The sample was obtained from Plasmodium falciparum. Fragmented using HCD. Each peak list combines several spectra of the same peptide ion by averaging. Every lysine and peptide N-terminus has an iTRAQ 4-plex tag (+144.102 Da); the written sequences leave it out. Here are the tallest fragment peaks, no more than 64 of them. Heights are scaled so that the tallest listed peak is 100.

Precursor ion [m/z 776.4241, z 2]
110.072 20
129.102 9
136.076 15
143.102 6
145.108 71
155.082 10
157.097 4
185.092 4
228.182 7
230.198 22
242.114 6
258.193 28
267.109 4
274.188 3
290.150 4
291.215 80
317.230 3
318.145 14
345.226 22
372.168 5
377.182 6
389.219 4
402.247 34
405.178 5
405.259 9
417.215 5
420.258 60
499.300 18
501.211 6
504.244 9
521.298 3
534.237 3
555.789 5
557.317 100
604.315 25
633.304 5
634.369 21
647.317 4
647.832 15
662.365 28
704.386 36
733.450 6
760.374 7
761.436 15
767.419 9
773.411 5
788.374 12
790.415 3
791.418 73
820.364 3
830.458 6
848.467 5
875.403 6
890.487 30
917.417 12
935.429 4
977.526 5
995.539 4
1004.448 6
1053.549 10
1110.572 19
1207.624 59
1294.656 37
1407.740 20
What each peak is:
ion	m/z
y(1)	291.215
y(2)	420.258
y(3)	557.317
y(4)	704.386
y(5)	791.418
y(6)	890.487
y(7)	1053.549
y(8)	1110.572
y(8)²⁺	555.789
y(9)	1207.624
y(9)²⁺	604.315
y(10)	1294.656
y(10)²⁺	647.832
b(1)	258.193
b(2)	345.226
b(4)	499.300
b(5)	662.365
b(6)	761.436
b(7)	848.467
b(8)	995.539
y(1)-NH3	274.188
y(2)-H2O	402.247
y(5)-H2O	773.411
b(7)-H2O	830.458
b(8)-H2O	977.526
a(1)	230.198
a(2)	317.230
a(5)	634.369
parent-H2O²⁺	767.419
internal PG	155.082
internal SP-CO	157.097
internal SP	185.092
internal SPG	242.114
internal HE	267.109
internal PGY	318.145
internal SFH	372.168
internal SPGY	405.178
internal PGYV	417.215
internal SFHE	501.211
internal PGYVS	504.244
imm. H	110.072
imm. Y	136.076
tag ion	145.108
Possible peptides:
  ISPGYVSFHEK | 99%
Modified residues: only the fixed ones
Calculated monoisotopic mass: 1550.8337 Da
Protein's organism: Plasmodium falciparum
Order not fixed by the main ion series: none